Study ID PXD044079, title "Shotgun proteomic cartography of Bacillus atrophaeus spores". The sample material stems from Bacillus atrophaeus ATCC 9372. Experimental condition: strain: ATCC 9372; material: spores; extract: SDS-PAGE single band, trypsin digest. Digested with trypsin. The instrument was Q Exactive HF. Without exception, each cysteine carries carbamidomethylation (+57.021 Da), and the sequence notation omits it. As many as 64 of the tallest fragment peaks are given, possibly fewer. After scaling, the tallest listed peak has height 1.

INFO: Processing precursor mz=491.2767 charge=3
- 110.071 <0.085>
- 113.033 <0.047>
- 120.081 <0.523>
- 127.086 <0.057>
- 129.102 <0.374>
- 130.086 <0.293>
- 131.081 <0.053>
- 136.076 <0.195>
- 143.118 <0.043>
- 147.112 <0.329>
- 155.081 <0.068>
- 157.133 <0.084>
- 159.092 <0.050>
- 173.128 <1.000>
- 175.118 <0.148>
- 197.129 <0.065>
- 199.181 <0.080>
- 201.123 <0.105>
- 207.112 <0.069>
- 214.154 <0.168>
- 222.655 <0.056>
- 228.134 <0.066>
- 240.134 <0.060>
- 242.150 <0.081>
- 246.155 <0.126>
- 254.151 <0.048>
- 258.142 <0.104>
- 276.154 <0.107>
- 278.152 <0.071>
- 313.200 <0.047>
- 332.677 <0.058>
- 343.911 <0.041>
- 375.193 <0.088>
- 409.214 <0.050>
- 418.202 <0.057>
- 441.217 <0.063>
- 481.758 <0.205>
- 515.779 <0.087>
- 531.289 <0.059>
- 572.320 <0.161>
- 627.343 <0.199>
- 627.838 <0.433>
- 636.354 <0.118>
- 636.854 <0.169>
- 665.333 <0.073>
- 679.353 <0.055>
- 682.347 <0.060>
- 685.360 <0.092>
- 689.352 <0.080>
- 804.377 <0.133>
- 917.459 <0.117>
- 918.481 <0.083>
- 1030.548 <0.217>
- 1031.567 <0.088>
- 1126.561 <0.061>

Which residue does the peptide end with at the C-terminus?
Lysine (K)

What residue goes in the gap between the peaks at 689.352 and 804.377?
Gap of 115.025 observed, consistent with residue mass 115.027 for aspartate (D).

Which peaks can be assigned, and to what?
y1-H2O+	129.102
y1-NH3+	130.086
y1+	147.112
a2+	173.128
b2+	201.123
QL-CO internal	214.154
VQ internal	228.134
QL internal	242.150
y2-H2O+	258.142
y2+	276.154
y8++	515.779
y9++	572.320
y10-H2O++	627.343
y10-NH3++	627.838
y10++	636.354
y10++ isotope	636.854
y5+	689.352
y6+	804.377
y7+	917.459
y8+	1030.548

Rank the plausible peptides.
TVQLLIDRQEEK
Match confidence: firm